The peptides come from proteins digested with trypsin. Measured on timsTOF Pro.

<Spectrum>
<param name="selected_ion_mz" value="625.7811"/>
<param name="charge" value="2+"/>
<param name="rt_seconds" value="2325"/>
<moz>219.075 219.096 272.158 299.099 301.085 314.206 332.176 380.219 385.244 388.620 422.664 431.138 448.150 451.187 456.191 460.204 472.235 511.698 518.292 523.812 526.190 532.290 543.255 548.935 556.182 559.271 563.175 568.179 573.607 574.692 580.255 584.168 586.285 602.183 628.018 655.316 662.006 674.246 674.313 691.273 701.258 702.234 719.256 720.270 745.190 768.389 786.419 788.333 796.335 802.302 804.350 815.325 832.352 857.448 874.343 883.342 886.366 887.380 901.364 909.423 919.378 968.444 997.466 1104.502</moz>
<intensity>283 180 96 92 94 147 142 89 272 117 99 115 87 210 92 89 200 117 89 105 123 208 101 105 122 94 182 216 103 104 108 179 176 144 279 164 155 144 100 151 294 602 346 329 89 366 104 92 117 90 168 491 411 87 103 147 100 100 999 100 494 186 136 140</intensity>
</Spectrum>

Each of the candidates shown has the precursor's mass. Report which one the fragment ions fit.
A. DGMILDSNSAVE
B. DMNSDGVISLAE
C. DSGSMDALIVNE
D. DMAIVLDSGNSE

(B)
For the b and y ions, the match counts are 0 for A, 8 for B, 0 for C and 0 for D.

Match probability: 0.99
Assigned peaks: 219.10: y2 | 332.18: y3 | 532.29: y5 | 448.15: b4 | 563.18: b5 | 719.26: b7 | 832.35: b8 | 919.38: b9 | 602.18: b6-H2O | 701.26: b7-H2O | 702.23: b7-NH3 | 815.33: b8-NH3 | 901.36: b9-H2O | 219.08: a2 | 804.35: a8 | 272.16: int SLA | 314.21: int ISL | 385.24: int ISLA